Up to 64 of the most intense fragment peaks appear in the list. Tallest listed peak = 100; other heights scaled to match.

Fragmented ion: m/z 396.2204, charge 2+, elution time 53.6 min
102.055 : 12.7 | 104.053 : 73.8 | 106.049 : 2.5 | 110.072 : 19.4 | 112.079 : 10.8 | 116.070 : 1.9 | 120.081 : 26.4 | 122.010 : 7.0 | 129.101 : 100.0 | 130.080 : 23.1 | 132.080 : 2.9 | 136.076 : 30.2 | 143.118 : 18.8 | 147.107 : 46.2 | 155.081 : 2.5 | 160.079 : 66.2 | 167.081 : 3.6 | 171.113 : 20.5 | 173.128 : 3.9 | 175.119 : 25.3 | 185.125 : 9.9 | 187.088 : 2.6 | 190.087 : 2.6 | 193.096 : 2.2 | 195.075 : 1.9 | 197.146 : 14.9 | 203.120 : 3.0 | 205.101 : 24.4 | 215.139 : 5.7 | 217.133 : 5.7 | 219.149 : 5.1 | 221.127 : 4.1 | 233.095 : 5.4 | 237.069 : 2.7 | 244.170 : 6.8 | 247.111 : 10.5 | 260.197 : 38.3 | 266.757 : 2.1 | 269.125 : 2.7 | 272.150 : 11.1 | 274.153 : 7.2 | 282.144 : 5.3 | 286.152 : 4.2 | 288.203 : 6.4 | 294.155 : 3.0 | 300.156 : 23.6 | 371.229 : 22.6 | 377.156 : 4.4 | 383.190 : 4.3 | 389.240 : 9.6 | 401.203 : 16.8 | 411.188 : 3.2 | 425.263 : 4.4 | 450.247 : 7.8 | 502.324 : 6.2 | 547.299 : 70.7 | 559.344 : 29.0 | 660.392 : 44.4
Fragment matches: 260.197 -> y2, 389.240 -> y3, 502.324 -> y4, 559.344 -> y5, 660.392 -> y6, 233.095 -> b2, 129.101 -> y1-H2O, 371.229 -> y3-H2O, 205.101 -> a2, 282.144 -> int. GIE-H2O, 300.156 -> int. GIE, 401.203 -> int. TGIE, 102.055 -> immonium E, 104.053 -> immonium M
ID: MTGIELK
Confidence: high
PTMs: none; Monoisotopic mass: 790.4259 Da; Bonds covered: 5 of 6; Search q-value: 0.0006; Measured neutral mass: 790.426 Da; Order not shown by the fragments: L6-K7

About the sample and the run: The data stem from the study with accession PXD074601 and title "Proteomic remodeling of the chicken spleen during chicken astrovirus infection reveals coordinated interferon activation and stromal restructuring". Species sampled: Gallus gallus. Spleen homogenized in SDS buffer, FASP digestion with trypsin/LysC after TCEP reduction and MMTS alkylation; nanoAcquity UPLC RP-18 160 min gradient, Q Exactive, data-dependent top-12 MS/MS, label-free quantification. The sample: strain: specific-pathogen-free White Leghorn; material: spleen; time: 4 days post-infection. The protein sample was treated with trypsin for digestion. Instrument of acquisition: Q Exactive.